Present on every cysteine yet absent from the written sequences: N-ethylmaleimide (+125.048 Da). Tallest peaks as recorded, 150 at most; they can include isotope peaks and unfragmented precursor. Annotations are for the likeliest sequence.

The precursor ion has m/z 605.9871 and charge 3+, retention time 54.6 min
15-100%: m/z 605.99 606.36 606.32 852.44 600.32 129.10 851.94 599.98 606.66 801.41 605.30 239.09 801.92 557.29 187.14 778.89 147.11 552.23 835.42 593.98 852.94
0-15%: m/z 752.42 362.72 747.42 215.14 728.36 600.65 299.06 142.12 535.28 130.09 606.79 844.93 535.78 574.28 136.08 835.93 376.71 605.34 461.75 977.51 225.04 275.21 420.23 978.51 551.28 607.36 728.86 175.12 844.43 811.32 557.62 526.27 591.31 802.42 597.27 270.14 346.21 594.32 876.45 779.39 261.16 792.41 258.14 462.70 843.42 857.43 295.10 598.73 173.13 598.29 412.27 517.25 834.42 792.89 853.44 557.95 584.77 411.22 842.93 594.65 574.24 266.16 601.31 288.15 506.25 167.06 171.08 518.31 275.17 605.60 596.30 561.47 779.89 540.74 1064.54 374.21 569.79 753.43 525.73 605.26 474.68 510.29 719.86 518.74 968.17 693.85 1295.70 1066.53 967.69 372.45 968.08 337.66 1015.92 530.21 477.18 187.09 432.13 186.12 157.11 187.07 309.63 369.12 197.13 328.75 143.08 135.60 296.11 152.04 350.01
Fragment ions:
- 147.11: y1
- 275.21: y2
- 412.27: y3
- 747.42: y6
- 374.21: y6 2+
- 876.45: y7
- 977.51: y8
- 1064.54: y9
- 801.41: y13 2+
- 851.94: y14 2+
- 215.14: b2
- 518.31: b4
- 752.42: b6
- 376.71: b6 2+
- 420.23: b7 2+
- 535.28: b9 2+
- 835.42: b14 2+
- 129.10: y1-H2O
- 130.09: y1-NH3
- 792.41: y13-H2O 2+
- 792.89: y13-NH3 2+
- 842.93: y14-H2O 2+
- 197.13: b2-H2O
- 411.22: b7-H2O 2+
- 461.75: b8-H2O 2+
- 526.27: b9-H2O 2+
- 569.79: b10-H2O 2+
- 693.85: b12-H2O 2+
- 187.14: a2
- 599.98: precursor-H2O 3+
- 605.99: precursor 3+
- 535.78: b9 2+ isotope
- 600.32: precursor-H2O 3+ isotope
- 600.65: precursor-H2O 3+ 2nd isotope
- 606.32: precursor 3+ isotope
- 606.66: precursor 3+ 2nd isotope
- 753.43: b6 isotope
- 801.92: y13 2+ isotope
- 802.42: y13 2+ 2nd isotope
- 835.93: b14 2+ isotope
- 852.44: y14 2+ isotope
- 852.94: y14 2+ 2nd isotope
- 853.44: y14 2+ 3rd isotope
- 978.51: y8 isotope
What it could be:
* LTFRPHSTESFTHKK (near certain, 99%)
Monoisotopic mass: 1814.9428 Da
Intensity explained: 52%
Backbone bonds with an ion: 10 of 14
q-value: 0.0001
Protein's organism: Drosophila melanogaster
Precursor neutral mass: 1814.939 Da

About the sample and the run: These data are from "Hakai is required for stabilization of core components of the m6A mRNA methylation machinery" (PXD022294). In terms of species, the sample is from Drosophila melanogaster. Sample details: strain: S2R+; material: cells; genotype: control knockdown (lacZ dsRNA). Digestion protease: trypsin. Spectra were acquired by HCD fragmentation; the instrument was Q Exactive Plus.